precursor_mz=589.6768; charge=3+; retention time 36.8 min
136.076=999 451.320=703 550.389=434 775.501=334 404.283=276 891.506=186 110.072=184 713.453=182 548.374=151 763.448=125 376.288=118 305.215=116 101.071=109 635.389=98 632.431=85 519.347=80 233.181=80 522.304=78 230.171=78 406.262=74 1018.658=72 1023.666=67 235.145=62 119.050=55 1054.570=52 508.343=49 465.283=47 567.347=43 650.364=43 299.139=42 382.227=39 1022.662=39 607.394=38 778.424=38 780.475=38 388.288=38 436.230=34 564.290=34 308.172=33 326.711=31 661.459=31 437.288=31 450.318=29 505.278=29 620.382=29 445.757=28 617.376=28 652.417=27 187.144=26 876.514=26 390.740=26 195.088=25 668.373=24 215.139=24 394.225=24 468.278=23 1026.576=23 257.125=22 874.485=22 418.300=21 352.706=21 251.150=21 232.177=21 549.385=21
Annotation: 101.071 immonium Q | 110.072 immonium H | 136.076 immonium Y | 187.144 a2 | 195.088 internal HG | 215.139 b2 | 251.150 internal LH | 257.125 internal QQ | 305.215 cleaved tag | 308.172 internal LHG | 382.227 b7^2+ | 436.230 internal HGLQ | 437.288 a4 | 451.320 y1 | 465.283 b4 | 522.304 b5 | 550.389 y2 | 607.394 a6 | 617.376 b6-H2O | 635.389 b6 | 713.453 y3 | 763.448 b7 | 874.485 b8-NH3 | 876.514 y4 | 891.506 b8 | 1026.576 a9 | 1054.570 b9
Proposed peptide: LTLHGLQQYYVK(+304.21) (prob. 99%)
PTMs: a TMTpro tag on K12
Formula: C77[13C]7H132N18[15N]2O21
Monoisotopic mass: 1766.0051 Da
Matched intensity: 62%
Bonds covered: 9 of 11
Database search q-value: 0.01

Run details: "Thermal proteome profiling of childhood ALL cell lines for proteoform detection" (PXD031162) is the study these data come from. Sample origin: Homo sapiens. Conditions of this sample: material: cells; health: childhood B cell precursor acute lymphoblastic leukemia; extract: soluble protein after heat treatment; fraction: 56. Peptides were produced with trypsin as the protease. Fragment spectra were generated by HCD and measured on Q Exactive HF.